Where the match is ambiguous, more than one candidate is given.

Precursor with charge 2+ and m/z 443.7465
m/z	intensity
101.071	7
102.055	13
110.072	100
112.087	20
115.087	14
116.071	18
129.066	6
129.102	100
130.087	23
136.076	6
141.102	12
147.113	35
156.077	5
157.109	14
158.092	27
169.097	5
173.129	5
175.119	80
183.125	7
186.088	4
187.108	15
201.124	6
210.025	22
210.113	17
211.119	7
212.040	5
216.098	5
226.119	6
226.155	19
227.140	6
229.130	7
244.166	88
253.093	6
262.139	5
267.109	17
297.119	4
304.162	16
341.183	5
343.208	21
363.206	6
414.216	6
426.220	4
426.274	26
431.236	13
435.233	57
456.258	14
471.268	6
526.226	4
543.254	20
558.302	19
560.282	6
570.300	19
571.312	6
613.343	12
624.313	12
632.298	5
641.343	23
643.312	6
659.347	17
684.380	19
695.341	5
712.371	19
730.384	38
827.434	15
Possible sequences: {"RAVENAAR": 0.99}
Formula: C35H63N15O12 | Calculated monoisotopic mass: 885.4781 Da | Precursor error: +0.4 ppm | Explained intensity: 38% | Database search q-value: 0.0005 | Precursor neutral mass: 885.478 Da | Order taken from the database: none
Assigned peaks: y1 = 175.12 | y4 = 431.24 | y5 = 560.28 | y6 = 659.35 | y7 = 730.38 | b4 = 456.26 | b5 = 570.30 | b6 = 641.34 | b7 = 712.37 | y1-H2O = 157.11 | y1-NH3 = 158.09 | y2-NH3 = 229.13 | y5-NH3 = 543.25 | b2-NH3 = 211.12 | b6-NH3 = 624.31 | b7-NH3 = 695.34 | a6 = 613.34 | a7 = 684.38 | precursor-NH3^2 = 435.23 | Imm-E = 102.06 | Imm-R-NH3 = 112.09

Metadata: Proteolysis was carried out with trypsin. Recorded on Q Exactive.